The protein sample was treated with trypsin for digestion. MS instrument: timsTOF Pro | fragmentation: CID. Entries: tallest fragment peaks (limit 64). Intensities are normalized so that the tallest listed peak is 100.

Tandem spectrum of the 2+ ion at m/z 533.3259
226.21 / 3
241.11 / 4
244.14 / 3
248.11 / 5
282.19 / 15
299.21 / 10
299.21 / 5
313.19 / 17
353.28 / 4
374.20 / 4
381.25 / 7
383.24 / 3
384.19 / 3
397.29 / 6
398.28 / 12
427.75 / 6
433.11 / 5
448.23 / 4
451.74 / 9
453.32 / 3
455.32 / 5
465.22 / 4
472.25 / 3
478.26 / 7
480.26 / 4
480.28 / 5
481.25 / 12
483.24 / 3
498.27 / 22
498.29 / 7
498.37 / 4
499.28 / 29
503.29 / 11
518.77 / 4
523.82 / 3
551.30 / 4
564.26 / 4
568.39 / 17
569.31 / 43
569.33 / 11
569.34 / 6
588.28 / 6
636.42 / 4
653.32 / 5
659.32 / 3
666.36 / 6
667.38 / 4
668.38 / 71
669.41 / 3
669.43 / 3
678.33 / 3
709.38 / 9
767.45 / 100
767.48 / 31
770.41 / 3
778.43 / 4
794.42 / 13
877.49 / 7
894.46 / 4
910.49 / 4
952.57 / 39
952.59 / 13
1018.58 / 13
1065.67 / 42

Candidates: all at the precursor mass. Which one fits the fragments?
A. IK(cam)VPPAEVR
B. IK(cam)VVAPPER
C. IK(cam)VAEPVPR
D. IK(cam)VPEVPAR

Option B: IK(cam)VVAPPER. Matched b and y fragment ions: 5 for A, 8 for B, 5 for C and 5 for D.

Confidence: highly likely
Identified fragments: b2-NH3+ 282.19; b2+ 299.21; b3-NH3+ 381.25; y3-NH3+ 384.19; b3+ 398.28; y4-H2O+ 480.26; y4-NH3+ 481.25; y4+ 498.27; y5-H2O+ 551.30; b5+ 568.39; y5+ 569.31; y6+ 668.38; y7+ 767.45; y8+ 952.57